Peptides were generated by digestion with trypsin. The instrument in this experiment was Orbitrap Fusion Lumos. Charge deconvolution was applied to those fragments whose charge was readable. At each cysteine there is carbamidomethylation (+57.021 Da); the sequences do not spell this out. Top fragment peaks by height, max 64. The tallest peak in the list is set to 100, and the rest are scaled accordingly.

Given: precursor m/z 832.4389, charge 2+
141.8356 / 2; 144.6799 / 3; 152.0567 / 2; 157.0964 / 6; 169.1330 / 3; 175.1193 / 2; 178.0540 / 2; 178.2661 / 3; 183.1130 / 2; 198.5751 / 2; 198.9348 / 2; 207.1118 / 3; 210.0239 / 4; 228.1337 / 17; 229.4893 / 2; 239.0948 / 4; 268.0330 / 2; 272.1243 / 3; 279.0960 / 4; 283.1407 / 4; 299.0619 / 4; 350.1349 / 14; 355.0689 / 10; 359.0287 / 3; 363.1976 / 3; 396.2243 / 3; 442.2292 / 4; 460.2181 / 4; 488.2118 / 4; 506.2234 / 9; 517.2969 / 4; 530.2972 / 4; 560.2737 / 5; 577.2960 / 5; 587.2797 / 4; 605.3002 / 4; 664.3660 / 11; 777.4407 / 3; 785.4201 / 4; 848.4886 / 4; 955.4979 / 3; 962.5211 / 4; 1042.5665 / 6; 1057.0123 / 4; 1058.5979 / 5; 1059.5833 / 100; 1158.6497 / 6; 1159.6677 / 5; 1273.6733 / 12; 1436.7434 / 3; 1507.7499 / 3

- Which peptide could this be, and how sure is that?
  - GVAYDVPNAIFLEQK: 99%

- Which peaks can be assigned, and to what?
  157.10	b2
228.13	b3
279.10	YD internal
283.14	PNA internal
350.13	AYD internal
396.22	PNAI internal
488.21	b5-H2O
506.22	b5
517.30	y4
530.30	y9^2
577.30	a6
587.28	b6-H2O
605.30	b6
664.37	y5
777.44	y6
848.49	y7
962.52	y8
1042.57	y9-NH3
1059.58	y9
1158.65	y10
1273.67	y11
1436.74	y12

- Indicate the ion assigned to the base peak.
  Assignment for m/z 1059.5833: y9, i.e. the last 9 residues (PNAIFLEQK), charge 1+.

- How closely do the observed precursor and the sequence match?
  The error is +0.9 ppm relative to the theoretical m/z of 832.4381.

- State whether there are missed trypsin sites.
  No missed sites.

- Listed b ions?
  b2, b3, b5 and b6.